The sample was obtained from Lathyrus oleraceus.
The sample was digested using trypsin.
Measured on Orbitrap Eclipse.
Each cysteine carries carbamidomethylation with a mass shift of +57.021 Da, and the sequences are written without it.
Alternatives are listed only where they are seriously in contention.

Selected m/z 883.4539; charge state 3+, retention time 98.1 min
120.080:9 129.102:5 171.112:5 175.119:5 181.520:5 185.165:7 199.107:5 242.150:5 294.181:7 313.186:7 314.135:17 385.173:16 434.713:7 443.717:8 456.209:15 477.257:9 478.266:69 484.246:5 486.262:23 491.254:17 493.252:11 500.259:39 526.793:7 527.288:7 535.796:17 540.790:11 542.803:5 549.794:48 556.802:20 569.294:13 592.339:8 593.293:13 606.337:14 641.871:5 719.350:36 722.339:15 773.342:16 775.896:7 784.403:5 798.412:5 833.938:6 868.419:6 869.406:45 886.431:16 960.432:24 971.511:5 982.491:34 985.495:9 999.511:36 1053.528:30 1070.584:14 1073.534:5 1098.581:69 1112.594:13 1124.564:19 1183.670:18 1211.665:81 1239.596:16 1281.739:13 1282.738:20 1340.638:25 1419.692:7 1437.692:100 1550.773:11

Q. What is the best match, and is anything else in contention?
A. {"EKRDEDLLVLPTDAALFEDPSFK": "firm"}

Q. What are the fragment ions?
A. y2 (294.181) | y4 (478.266) | y5 (593.293) | y6 (722.339) | y7 (869.406) | y8 (982.491) | y9 (1053.528) | y10 (1124.564) | y11 (1239.596) | y12 (1340.638) | y13 (1437.692) | y13(2+) (719.350) | y14 (1550.773) | y14(2+) (775.896) | b6 (773.342) | b7 (886.431) | b7(2+) (443.717) | b8 (999.511) | b8(2+) (500.259) | b9 (1098.581) | b9(2+) (549.794) | b10 (1211.665) | b10(2+) (606.337) | b14(2+) (798.412) | b15(2+) (833.938) | y1-H2O (129.102) | y13-H2O (1419.692) | b7-H2O (868.419) | b7-H2O(2+) (434.713) | b8-H2O(2+) (491.254) | b9-H2O(2+) (540.790) | a8 (971.511) | a9 (1070.584) | a10 (1183.670) | int(PT-CO) (171.112) | int(PT) (199.107) | int(PTD) (314.135) | int(PTDA) (385.173) | int(PTDAA) (456.209) | int(PTDAAL) (569.294) | F immonium (120.080)

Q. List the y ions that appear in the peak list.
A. y2, y4, y5, y6, y7, y8, y9, y10, y11, y12, y13 and y14.